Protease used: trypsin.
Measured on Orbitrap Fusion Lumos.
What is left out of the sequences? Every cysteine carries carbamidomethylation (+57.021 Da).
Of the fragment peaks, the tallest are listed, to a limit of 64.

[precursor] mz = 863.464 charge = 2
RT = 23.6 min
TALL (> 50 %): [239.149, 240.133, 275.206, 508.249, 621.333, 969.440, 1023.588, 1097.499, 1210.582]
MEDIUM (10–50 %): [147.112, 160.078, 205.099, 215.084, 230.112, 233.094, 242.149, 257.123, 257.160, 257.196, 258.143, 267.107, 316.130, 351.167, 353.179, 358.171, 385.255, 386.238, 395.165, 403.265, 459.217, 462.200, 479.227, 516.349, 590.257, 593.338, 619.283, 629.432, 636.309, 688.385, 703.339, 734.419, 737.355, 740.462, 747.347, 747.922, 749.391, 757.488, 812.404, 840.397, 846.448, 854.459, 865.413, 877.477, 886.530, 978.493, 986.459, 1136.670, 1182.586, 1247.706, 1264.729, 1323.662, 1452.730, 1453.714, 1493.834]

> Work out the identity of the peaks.
y1	147.11
a2	205.10
b2-18	215.08
TQ internal	230.11
b2	233.09
QL internal	242.15
QQ internal	257.12
QK internal	257.16
y2-18	257.20
HE internal	267.11
y2	275.21
b3-18	316.13
TQQ internal	358.17
y3-18	385.26
y3-17	386.24
HEQ internal	395.17
y3	403.27
TTQQ internal	459.22
b4	462.20
QLHE internal	508.25
y4	516.35
b5	590.26
y5	629.43
y11-17^2	688.39
b6	703.34
y6-17	740.46
y6	757.49
a7	812.40
b7	840.40
prec-18^2	854.46
y7	886.53
b8	969.44
y8	1023.59
b9	1097.50
y9	1136.67
a10	1182.59
b10	1210.58
y10-17	1247.71
y10	1264.73
b11	1323.66
y12	1493.83

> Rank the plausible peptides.
- MTTQQLHEQILQKK - 99%

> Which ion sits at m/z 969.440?
It is b8 at m/z 969.440: the first 8 residues (MTTQQLHE), charge 1+.

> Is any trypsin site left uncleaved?
Cleavage did not occur after K13; the total is 1.